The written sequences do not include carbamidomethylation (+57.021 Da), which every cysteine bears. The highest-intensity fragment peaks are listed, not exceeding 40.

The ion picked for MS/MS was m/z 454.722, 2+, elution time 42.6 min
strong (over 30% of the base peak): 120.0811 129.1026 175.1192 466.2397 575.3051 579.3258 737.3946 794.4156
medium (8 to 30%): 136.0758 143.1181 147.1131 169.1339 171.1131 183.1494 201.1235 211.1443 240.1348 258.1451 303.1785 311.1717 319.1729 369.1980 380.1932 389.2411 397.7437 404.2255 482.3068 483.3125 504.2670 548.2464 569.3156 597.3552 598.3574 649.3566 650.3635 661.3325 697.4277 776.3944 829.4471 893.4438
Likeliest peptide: EGFAN[Deamidated]LEK
Confidence: 0.85
Mods: deamidation on N5 | Explained intensity: 19% | Backbone bonds with an ion: 4 of 7 | Residues the ladder does not order: E1-F3, L6-E7
Peak identities: 120.0811 [F immonium], 129.1026 [y1-H2O], 147.1131 [y1], 258.1451 [y2-H2O], 389.2411 [y3], 504.2670 [y4], 575.3051 [y5]

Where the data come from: Biological source: Moorella thermoacetica ATCC 39073. Conditions of this sample: strain: ATCC 39073. The protease used was trypsin. The measurements used Orbitrap Fusion Lumos as the mass spectrometer and HCD for fragmentation.